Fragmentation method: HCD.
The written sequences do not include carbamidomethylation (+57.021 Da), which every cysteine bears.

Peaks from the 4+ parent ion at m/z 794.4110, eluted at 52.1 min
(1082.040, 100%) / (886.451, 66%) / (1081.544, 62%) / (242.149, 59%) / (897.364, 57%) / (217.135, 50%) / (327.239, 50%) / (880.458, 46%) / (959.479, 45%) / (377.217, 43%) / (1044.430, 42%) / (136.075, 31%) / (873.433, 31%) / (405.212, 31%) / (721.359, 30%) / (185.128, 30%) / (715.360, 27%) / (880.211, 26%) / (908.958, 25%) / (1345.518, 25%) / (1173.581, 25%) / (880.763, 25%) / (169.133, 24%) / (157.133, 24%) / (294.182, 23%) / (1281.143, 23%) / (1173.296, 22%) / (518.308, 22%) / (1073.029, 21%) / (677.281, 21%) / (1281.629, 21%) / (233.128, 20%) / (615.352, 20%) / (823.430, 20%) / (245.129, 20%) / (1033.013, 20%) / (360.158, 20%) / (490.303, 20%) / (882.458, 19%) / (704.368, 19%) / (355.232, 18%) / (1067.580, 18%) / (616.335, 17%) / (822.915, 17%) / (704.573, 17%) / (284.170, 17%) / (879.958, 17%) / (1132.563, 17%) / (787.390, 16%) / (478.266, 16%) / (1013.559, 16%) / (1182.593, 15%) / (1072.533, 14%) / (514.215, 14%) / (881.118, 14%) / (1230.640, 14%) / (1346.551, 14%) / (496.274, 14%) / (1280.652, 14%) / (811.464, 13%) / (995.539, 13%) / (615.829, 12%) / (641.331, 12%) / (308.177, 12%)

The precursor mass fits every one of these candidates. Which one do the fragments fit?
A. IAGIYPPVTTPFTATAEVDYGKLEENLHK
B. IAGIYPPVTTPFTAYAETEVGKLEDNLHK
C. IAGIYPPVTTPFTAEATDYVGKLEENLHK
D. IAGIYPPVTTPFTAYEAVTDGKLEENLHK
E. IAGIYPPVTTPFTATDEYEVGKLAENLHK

A: IAGIYPPVTTPFTATAEVDYGKLEENLHK.

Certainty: firm
Labelled peaks:
m/z 284.170: y2
m/z 882.458: y7
m/z 1067.580: y9
m/z 1230.640: y10
m/z 615.829: y10++
m/z 787.390: y13++
m/z 822.915: y14++
m/z 873.433: y15++
m/z 908.958: y16++
m/z 959.479: y17++
m/z 1033.013: y18++
m/z 1081.544: y19++
m/z 721.359: y19+++
m/z 1182.593: y21++
m/z 1280.652: y23++
m/z 886.451: y24+++
m/z 185.128: b2
m/z 242.149: b3
m/z 355.232: b4
m/z 518.308: b5
m/z 615.352: b6
m/z 811.464: b8
m/z 1013.559: b10
m/z 1072.533: y19-H2O++
m/z 1073.029: y19-NH3++
m/z 1173.581: y21-H2O++
m/z 995.539: b10-H2O
m/z 157.133: a2
m/z 327.239: a4
m/z 490.303: a5
m/z 217.135: int(PF-CO)
m/z 245.129: int(PF)
m/z 294.182: int(PPV)
m/z 405.212: int(AGIY)
m/z 496.274: int(PPVTT)
m/z 136.075: immonium Y
m/z 616.335: y10++ iso1
m/z 1082.040: y19++ iso1
m/z 1281.143: y23++ iso1